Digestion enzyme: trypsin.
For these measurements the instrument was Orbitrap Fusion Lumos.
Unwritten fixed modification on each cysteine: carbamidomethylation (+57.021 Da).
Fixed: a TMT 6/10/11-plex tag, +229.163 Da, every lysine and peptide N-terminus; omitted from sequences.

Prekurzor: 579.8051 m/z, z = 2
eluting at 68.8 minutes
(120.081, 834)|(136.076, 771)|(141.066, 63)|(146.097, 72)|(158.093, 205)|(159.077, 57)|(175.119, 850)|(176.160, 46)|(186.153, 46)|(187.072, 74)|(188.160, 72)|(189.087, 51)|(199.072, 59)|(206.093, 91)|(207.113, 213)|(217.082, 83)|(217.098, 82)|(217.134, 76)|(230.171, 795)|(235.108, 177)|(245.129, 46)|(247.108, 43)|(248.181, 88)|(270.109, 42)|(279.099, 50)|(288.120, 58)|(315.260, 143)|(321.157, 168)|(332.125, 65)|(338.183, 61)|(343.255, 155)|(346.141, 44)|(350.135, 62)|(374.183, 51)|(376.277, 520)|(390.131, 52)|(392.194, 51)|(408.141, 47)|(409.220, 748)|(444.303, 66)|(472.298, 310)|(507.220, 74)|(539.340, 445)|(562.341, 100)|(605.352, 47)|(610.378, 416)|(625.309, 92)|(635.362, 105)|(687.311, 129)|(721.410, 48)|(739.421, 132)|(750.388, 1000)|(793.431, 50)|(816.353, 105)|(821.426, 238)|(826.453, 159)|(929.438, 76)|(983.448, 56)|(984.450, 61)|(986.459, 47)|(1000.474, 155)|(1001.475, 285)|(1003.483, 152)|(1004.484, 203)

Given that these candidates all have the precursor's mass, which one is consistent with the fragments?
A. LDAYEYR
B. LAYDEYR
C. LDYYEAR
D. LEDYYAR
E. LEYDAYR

Option: E; peptide: LEYDAYR. Number of matched b and y ions: 5 for A, 5 for B, 3 for C, 7 for D and 10 for E.

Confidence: 99%
Ions assigned:
imm(Y)	136.08
y(1)-NH3	158.09
DA-CO internal	159.08
y(1)	175.12
DA internal	187.07
AY-CO internal	207.11
whole tag	230.17
AY internal	235.11
YD internal	279.10
a(1)	315.26
y(2)-NH3	321.16
y(2)	338.18
b(1)	343.26
YDA internal	350.14
EYD-H2O internal	390.13
y(3)-NH3	392.19
EYD internal	408.14
y(3)	409.22
a(2)	444.30
b(2)	472.30
y(4)-NH3	507.22
b(3)	635.36
y(5)	687.31
b(4)	750.39
a(5)	793.43
y(6)	816.35
b(5)	821.43